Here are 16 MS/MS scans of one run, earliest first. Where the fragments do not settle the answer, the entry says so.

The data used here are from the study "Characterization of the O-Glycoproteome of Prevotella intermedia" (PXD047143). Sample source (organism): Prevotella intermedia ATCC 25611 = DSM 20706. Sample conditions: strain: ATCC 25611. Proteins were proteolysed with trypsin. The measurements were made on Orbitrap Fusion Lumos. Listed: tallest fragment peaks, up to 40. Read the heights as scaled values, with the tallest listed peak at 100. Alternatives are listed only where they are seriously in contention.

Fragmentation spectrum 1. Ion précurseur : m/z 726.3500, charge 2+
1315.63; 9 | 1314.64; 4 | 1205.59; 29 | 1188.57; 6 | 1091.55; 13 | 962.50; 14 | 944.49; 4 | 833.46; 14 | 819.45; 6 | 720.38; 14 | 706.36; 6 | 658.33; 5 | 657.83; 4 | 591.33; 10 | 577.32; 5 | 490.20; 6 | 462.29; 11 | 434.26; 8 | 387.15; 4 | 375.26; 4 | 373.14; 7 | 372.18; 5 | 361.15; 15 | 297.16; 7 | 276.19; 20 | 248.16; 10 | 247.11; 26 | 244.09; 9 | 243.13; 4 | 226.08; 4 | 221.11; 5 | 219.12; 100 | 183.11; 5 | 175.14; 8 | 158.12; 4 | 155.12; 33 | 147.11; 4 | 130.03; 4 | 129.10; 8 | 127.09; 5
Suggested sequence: M(ox)VNEELE(me)E(me)SVTK - tentative; M(ox)VNEE(me)LEE(me)SVTK - doubtful
Measured neutral mass: 1450.685 Da
Identified fragments, taking the likeliest candidate: 147.11 y1; 248.16 y2; 434.26 y4; 577.32 y5; 720.38 y6; 833.46 y7; 962.50 y8; 1091.55 y9; 1205.59 y10; 247.11 b2; 361.15 b3; 490.20 b4; 129.10 y1-H2O; 944.49 y8-H2O; 1188.57 y10-NH3; 183.11 b2-CH4SO; 297.16 b3-CH4SO; 219.12 a2; 226.08 internal-NE-H2O; 243.13 internal-EL; 244.09 internal-NE; 372.18 internal-EEL; 373.14 internal-NEE

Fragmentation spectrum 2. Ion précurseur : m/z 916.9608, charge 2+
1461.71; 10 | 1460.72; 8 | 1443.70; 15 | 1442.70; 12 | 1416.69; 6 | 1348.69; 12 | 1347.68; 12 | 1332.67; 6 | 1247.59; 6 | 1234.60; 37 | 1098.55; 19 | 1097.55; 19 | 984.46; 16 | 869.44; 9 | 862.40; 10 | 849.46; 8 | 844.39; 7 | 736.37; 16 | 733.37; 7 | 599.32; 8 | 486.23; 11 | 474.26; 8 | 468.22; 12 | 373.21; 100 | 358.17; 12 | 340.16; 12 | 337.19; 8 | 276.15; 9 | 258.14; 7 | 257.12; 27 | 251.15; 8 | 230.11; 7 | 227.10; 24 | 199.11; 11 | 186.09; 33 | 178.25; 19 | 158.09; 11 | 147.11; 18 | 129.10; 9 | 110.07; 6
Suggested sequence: NAATQIHLDAD(-h2o)NLTPEK - leaning; NAATQIHLD(-h2o)ADNLTPEK - doubtful
Measured neutral mass: 1831.907 Da
Identified fragments, taking the likeliest candidate: 147.11 y1; 276.15 y2; 373.21 y3; 474.26 y4; 869.44 y8; 984.46 y9; 1097.55 y10; 1234.60 y11; 1347.68 y12; 186.09 b2; 257.12 b3; 358.17 b4; 486.23 b5; 599.32 b6; 736.37 b7; 849.46 b8; 1460.72 b14; 129.10 y1-H2O; 258.14 y2-H2O; 340.16 b4-H2O; 468.22 b5-H2O; 1442.70 b14-H2O; 158.09 a2; 199.11 internal-TP; 227.10 internal-PE; 230.11 internal-TQ; 251.15 internal-IH; 110.07 immonium H; 1098.55 y10 M+1; 1348.69 y12 M+1; 1443.70 b14-H2O M+1; 1461.71 b14 M+1

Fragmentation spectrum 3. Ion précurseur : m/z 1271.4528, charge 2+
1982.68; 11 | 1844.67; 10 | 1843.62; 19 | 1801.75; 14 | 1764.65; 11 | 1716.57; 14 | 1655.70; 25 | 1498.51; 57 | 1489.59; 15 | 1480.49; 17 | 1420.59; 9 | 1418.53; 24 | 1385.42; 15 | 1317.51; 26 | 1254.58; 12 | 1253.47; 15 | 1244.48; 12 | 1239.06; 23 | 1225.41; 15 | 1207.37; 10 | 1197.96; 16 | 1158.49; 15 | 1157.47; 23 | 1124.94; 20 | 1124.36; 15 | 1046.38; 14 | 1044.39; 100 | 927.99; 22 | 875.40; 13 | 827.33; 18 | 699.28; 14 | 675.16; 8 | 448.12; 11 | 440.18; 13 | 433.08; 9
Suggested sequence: EDADEAM(ox)DC(cam)ATC(cam)IGC(cam)GAC(cam)VAAC(triox)K - tentative
Measured neutral mass: 2540.891 Da
Identified fragments: 440.18 y4; 699.28 y6; 827.33 y8; 1044.39 y10; 1157.47 y11; 1317.51 y12; 1418.53 y13; 1489.59 y14; 1764.65 y16; 1982.68 y18; 1124.36 b10; 1225.41 b11; 1385.42 b12; 1498.51 b13; 1843.62 b17; 1207.37 b11-H2O; 1480.49 b13-H2O

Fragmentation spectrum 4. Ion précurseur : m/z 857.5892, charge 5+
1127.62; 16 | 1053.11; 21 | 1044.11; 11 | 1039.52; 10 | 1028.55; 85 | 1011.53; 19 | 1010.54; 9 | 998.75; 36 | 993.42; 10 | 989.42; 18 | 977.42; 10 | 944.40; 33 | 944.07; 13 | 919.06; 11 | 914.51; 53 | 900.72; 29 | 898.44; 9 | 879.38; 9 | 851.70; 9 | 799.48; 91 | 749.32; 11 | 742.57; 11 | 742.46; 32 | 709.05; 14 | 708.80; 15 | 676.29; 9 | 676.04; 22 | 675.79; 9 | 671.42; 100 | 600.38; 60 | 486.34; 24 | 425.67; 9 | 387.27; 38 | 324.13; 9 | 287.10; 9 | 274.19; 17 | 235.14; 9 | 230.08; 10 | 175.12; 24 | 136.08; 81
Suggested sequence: GEHM(ox)NHQFYDNEQDKIHQHFFMYYVNDGAANVLVR as its M+1 isotope - doubtful; GEHM(ox)NHQFYDN(deam)EQDKIHQHFFMYYVNDGAANVLVR - doubtful; GEHM(ox)NHQFYDNEQDKIHQ(deam)HFFMYYVNDGAANVLVR - doubtful; GEHM(ox)NHQFYDNEQ(deam)DKIHQHFFMYYVNDGAANVLVR - doubtful
Measured neutral mass: 4282.910 Da (M+1 peak)
Identified fragments, taking the likeliest candidate: 175.12 y1; 274.19 y2; 387.27 y3; 486.34 y4; 600.38 y5; 671.42 y6; 742.46 y7; 799.48 y8; 914.51 y9; 1028.55 y10; 1127.62 y11; 324.13 b3; 425.67 b7 2+; 944.07 b22 3+; 1010.54 y10-H2O; 1011.53 y10-NH3; 993.42 b16-NH3 2+; 230.08 internal-DN; 287.10 internal-NDG; 136.08 immonium Y; 944.40 b22 3+ M+1

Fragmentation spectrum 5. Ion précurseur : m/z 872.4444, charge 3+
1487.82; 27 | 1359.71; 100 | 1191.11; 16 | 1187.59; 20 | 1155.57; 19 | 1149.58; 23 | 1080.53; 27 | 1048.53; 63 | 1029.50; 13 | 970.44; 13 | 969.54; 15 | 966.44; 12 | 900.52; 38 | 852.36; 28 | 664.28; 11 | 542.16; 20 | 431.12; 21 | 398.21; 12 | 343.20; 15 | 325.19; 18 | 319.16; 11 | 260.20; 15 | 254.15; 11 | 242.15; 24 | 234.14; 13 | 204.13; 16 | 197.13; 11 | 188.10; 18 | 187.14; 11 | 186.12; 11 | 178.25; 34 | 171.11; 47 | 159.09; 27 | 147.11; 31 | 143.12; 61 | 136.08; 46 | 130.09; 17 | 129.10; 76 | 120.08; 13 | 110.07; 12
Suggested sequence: GLATLED(-h2o)GM(ox)EIKPLTPAQYEEALK - doubtful; GLATLEDGM(ox)E(-h2o)IKPLTPAQYEEALK - doubtful; GLATLE(-h2o)DGM(ox)EIKPLTPAQYEEALK - doubtful
Measured neutral mass: 2614.311 Da
Identified fragments, taking the likeliest candidate: 147.11 y1; 260.20 y2; 1048.53 y9; 1149.58 y10; 1359.71 y12; 1487.82 y13; 1080.53 y19 2+; 1187.59 y21 2+; 171.11 b2; 242.15 b3; 343.20 b4; 129.10 y1-H2O; 130.09 y1-NH3; 325.19 b4-H2O; 143.12 a2; 398.21 internal-TPAQ; 431.12 internal-ED(-h2o)GM(ox); 136.08 immonium Y

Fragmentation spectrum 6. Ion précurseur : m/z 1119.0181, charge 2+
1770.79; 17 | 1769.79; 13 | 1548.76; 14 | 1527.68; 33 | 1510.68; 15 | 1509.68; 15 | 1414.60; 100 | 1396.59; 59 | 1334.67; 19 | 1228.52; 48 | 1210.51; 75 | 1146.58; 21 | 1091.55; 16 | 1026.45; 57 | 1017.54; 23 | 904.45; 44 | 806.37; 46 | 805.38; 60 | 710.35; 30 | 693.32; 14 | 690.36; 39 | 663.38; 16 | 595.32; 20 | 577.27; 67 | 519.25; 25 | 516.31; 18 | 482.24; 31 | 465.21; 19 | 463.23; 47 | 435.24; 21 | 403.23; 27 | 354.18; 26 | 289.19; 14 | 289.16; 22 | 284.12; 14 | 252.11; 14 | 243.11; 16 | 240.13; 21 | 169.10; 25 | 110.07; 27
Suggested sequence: IDPAANQIWW(ox)GYGTETENR - tentative
Measured neutral mass: 2236.022 Da
Identified fragments: 289.16 y2; 519.25 y4; 1026.45 y9; 1228.52 y10; 1414.60 y11; 1527.68 y12; 1769.79 y14; 710.35 b7; 1210.51 y10-H2O; 1396.59 y11-H2O; 1509.68 y12-H2O; 693.32 b7-NH3; 169.10 internal-PA; 240.13 internal-PAA; 243.11 internal-NQ; 284.12 internal-DPA; 354.18 internal-PAAN; 482.24 internal-PAANQ; 595.32 internal-PAANQI; 1510.68 y12-H2O M+1; 1770.79 y14 M+1

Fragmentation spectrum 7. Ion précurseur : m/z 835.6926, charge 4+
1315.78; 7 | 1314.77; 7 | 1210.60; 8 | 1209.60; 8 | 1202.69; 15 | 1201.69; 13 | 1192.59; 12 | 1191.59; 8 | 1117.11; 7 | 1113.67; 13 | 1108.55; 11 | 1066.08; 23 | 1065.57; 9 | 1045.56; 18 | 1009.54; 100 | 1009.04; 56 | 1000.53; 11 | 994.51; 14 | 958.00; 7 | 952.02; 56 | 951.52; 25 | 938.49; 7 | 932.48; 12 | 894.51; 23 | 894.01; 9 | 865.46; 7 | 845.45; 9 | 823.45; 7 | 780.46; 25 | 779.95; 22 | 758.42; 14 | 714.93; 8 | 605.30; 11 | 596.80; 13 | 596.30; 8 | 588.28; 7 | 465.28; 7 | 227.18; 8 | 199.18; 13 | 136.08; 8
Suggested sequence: no peptide assigned
Measured neutral mass: 3338.741 Da

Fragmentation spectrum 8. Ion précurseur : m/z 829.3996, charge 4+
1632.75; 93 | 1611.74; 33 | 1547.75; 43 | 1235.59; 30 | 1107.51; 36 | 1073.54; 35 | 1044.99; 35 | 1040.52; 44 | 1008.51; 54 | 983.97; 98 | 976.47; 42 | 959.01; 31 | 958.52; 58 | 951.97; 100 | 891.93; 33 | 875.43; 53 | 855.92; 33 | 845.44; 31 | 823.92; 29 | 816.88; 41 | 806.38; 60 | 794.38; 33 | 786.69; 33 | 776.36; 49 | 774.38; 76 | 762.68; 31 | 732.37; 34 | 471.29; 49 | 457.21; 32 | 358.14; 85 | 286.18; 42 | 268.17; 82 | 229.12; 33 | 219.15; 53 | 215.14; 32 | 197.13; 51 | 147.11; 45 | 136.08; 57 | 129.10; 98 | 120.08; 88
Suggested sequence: VFDKNDGVTMQIGQAVPGFNEALLNM(ox)PVGAK with a calcium ion in place of two protons (+37.947 Da); the site is not settled - tentative
Measured neutral mass: 3313.569 Da
Identified fragments: 147.11 y1; 471.29 y5; 732.37 y7; 845.44 y8; 1611.74 y15; 806.38 y15 2+; 855.92 y16 2+; 983.97 y19 2+; 1040.52 y20 2+; 776.36 b7; 875.43 b8; 976.47 b9; 1107.51 b10; 1235.59 b11; 129.10 y1-H2O; 1547.75 y15-CH4SO; 774.38 y15-CH4SO 2+; 823.92 y16-CH4SO 2+; 951.97 y19-CH4SO 2+; 1008.51 y20-CH4SO 2+; 794.38 b15-NH3 2+; 891.93 b17-H2O 2+; 219.15 a2; 197.13 internal-VP; 268.17 internal-AVP; 120.08 immonium F

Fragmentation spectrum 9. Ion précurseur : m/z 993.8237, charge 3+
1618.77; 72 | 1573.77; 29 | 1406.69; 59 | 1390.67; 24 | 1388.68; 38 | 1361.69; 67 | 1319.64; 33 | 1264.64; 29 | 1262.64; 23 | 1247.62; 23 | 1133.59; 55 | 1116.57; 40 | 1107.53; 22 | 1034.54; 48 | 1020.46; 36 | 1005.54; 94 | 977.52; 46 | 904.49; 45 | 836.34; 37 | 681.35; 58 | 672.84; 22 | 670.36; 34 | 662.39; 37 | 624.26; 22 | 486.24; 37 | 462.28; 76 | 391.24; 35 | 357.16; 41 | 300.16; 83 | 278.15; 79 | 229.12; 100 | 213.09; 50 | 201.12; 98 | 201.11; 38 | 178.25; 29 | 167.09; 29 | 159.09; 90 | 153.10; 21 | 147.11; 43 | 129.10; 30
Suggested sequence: DLAWIALH(cam)GPMGSPDPMQTNQSIAIMK - leaning
Measured neutral mass: 2978.449 Da
Identified fragments: 147.11 y1; 278.15 y2; 391.24 y3; 462.28 y4; 662.39 y6; 904.49 y8; 1005.54 y9; 1133.59 y10; 1264.64 y11; 1361.69 y12; 681.35 y12 2+; 1573.77 y14; 1247.62 y23 2+; 229.12 b2; 300.16 b3; 486.24 b4; 670.36 b6; 977.52 b8; 1034.54 b9; 1262.64 b11; 1406.69 b13; 1618.77 b15; 129.10 y1-H2O; 1116.57 y10-NH3; 672.84 y12-NH3 2+; 1388.68 b13-H2O; 201.12 a2; 213.09 internal-PD; 357.16 internal-PMQ; 159.09 immonium W

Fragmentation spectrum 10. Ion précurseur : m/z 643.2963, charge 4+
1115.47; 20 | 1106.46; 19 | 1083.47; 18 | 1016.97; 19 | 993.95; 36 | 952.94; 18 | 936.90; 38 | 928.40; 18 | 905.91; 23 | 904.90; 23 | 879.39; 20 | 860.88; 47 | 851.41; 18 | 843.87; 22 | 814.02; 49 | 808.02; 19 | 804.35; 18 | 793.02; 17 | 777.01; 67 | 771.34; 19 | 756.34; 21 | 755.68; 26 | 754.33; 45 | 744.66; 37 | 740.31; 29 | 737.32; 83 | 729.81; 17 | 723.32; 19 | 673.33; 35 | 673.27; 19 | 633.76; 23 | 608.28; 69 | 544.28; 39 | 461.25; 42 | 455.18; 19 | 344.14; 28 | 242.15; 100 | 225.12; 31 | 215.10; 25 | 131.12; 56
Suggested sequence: LQVDELDADLIEDVNIEM(ox)SQAR with a calcium ion in place of two protons (+37.947 Da); the site is not settled - tentative
Measured neutral mass: 2569.156 Da
Identified fragments: 461.25 y4; 608.28 y5; 737.32 y6; 673.27 y11 2+; 729.81 y12 2+; 843.87 y14 2+; 879.39 y15 2+; 936.90 y16 2+; 1115.47 y19 2+; 242.15 b2; 544.28 y5-CH4SO; 673.33 y6-CH4SO; 904.90 y16-CH4SO 2+; 928.40 y16-NH3 2+; 1083.47 y19-CH4SO 2+; 225.12 b2-NH3; 344.14 internal-VDE

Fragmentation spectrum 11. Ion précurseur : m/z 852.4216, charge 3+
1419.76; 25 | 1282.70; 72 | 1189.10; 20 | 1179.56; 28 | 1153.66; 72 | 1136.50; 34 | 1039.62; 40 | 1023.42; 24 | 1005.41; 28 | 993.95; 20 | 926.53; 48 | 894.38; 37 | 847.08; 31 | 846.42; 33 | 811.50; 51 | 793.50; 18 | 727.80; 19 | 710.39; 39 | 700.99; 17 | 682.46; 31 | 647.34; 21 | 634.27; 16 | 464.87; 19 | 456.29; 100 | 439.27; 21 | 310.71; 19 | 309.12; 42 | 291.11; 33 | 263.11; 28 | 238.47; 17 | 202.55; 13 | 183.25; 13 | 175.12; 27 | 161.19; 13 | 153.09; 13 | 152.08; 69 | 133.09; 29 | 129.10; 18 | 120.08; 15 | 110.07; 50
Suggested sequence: (ac)-HEQGWVDELHENLDELIPAIR - fairly confident
Chemical formula: C113H171N31O37 | Measured neutral mass: 2554.243 Da | Order not fixed by the main ion series: H1-E2, Q3-D7, P18-I20
Identified fragments: 175.12 y1; 456.29 y4; 682.46 y6; 811.50 y7; 926.53 y8; 1039.62 y9; 1153.66 y10; 1282.70 y11; 1419.76 y12; 710.39 y12 2+; 309.12 b2; 894.38 b7; 1023.42 b8; 1136.50 b9; 993.95 b16 2+; 439.27 y4-NH3; 793.50 y7-H2O; 291.11 b2-H2O; 1005.41 b8-H2O; 152.08 a1; 846.42 precursor-H2O 3+; 110.07 immonium H

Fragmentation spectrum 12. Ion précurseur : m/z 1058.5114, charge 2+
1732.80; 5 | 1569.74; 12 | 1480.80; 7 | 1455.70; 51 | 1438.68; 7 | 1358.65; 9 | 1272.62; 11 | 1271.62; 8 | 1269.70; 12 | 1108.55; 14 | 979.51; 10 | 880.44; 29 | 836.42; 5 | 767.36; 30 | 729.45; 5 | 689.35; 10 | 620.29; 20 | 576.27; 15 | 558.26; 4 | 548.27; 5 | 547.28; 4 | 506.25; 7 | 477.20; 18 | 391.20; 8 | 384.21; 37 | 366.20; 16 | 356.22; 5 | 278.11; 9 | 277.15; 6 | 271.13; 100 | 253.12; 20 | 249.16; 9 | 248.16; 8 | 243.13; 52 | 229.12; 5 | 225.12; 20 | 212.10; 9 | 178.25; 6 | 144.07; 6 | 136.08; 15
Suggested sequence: (ac)-EVLYNPSYEVLFNEETK - leaning
Measured neutral mass: 2115.008 Da
Identified fragments: 248.16 y2; 506.25 y4; 620.29 y5; 767.36 y6; 880.44 y7; 979.51 y8; 1108.55 y9; 1271.62 y10; 1358.65 y11; 1455.70 y12; 1569.74 y13; 1732.80 y14; 271.13 b2; 384.21 b3; 547.28 b4; 1438.68 y12-NH3; 253.12 b2-H2O; 366.20 b3-H2O; 144.07 a1; 243.13 a2; 356.22 a3; 212.10 internal-NP; 229.12 internal-EV; 249.16 internal-LY-CO; 277.15 internal-LY; 278.11 internal-YN; 391.20 internal-LYN; 477.20 internal-PSYE; 576.27 internal-PSYEV; 689.35 internal-PSYEVL; 136.08 immonium Y; 1272.62 y10 M+1

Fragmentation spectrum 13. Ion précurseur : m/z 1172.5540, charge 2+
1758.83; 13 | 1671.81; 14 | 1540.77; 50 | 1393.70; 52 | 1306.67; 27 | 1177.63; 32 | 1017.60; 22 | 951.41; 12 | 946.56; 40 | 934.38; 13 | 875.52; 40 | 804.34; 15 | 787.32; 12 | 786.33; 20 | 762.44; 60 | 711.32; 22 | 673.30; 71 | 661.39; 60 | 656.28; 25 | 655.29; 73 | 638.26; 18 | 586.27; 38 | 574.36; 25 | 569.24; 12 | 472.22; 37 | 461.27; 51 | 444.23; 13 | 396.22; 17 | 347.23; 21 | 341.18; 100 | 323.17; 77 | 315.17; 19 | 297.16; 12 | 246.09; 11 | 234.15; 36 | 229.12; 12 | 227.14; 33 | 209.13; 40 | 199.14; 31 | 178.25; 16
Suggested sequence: (+26)-VTNMNSMFSEC(cam)AALTSLNLSK - fairly confident
Measured neutral mass: 2343.093 Da | Order not fixed by the main ion series: V1-T2, S20-K21
Identified fragments: 234.15 y2; 347.23 y3; 461.27 y4; 574.36 y5; 661.39 y6; 762.44 y7; 875.52 y8; 946.56 y9; 1017.60 y10; 1177.63 y11; 1306.67 y12; 1393.70 y13; 1540.77 y14; 1671.81 y15; 1758.83 y16; 227.14 b2; 341.18 b3; 472.22 b4; 586.27 b5; 673.30 b6; 804.34 b7; 951.41 b8; 209.13 b2-H2O; 323.17 b3-H2O; 569.24 b5-NH3; 655.29 b6-H2O; 786.33 b7-H2O; 787.32 b7-NH3; 934.38 b8-NH3; 199.14 a2; 444.23 a4; 246.09 internal-NM; 297.16 internal-SLN-H2O; 315.17 internal-SLN

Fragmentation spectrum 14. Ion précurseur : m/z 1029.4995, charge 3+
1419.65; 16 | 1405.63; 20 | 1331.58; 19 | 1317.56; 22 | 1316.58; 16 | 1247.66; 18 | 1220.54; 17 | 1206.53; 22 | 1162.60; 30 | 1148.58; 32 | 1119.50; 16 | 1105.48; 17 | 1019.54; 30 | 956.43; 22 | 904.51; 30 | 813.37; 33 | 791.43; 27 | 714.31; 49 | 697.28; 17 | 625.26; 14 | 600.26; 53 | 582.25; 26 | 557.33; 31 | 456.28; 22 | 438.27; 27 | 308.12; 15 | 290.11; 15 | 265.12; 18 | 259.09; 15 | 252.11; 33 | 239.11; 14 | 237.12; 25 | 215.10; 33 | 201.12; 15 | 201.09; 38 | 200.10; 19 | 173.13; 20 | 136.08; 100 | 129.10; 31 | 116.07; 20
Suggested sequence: VDKLTYALDEVGYSIAQTYE(me)VNHTE(me)EA - fairly confident
Chemical formula: C137H208N32O49 | Measured neutral mass: 3085.477 Da | Order not fixed by the main ion series: V1-D2, K3-L4, Y6-A7, G12-I15, A16-Q17, H23-A27
Identified fragments: 600.26 y5; 714.31 y6; 813.37 y7; 956.43 y8; 1119.50 y9; 1220.54 y10; 1419.65 y12; 215.10 b2; 456.28 b4; 557.33 b5; 791.43 b7; 904.51 b8; 1019.54 b9; 1148.58 b10; 1247.66 b11; 201.09 y2-H2O; 582.25 y5-H2O; 697.28 y6-NH3; 1331.58 y11-NH3; 438.27 b4-H2O; 173.13 internal-SI-CO; 200.10 internal-AQ; 201.12 internal-SI; 237.12 internal-TY-CO; 239.11 internal-HT; 252.11 internal-NH; 265.12 internal-TY; 290.11 internal-GYS-H2O; 308.12 internal-GYS; 136.08 immonium Y

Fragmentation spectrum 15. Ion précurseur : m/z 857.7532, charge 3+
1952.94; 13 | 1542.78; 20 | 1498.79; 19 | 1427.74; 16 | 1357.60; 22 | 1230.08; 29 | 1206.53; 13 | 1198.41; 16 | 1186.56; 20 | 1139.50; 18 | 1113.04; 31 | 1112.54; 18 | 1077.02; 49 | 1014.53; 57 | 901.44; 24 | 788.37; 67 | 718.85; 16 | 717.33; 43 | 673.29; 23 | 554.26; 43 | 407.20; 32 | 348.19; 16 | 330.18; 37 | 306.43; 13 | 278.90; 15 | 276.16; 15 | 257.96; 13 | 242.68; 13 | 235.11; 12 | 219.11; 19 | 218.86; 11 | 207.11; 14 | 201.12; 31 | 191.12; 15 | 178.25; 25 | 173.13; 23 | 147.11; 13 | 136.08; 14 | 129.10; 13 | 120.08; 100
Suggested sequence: LSFAGADETHN(deam)SNLVLIAYFMEK - leaning; LSFAGADETHNSN(deam)LVLIAYFMEK - doubtful
Measured neutral mass: 2570.238 Da
Identified fragments, taking the likeliest candidate: 147.11 y1; 276.16 y2; 407.20 y3; 554.26 y4; 717.33 y5; 788.37 y6; 901.44 y7; 1014.53 y8; 1542.78 y13; 1077.02 y19 2+; 1112.54 y20 2+; 201.12 b2; 348.19 b3; 673.29 b13 2+; 129.10 y1-H2O; 330.18 b3-H2O; 173.13 a2; 191.12 internal-FA-CO; 207.11 internal-SF-CO; 219.11 internal-FA; 235.11 internal-SF; 120.08 immonium F; 136.08 immonium Y; 1113.04 y20 2+ M+1

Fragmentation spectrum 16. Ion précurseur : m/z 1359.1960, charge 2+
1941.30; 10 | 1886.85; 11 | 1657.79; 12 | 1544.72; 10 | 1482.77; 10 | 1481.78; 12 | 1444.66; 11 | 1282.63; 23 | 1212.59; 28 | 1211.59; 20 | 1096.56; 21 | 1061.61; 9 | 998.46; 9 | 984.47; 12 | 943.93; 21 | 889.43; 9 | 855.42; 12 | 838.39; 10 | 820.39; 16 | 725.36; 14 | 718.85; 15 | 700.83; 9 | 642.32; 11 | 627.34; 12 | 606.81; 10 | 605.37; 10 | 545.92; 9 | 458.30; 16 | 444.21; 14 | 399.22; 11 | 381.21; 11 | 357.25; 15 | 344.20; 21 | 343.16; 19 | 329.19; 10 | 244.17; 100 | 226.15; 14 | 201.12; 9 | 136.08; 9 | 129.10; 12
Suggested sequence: no reliable match
Measured neutral mass: 2716.377 Da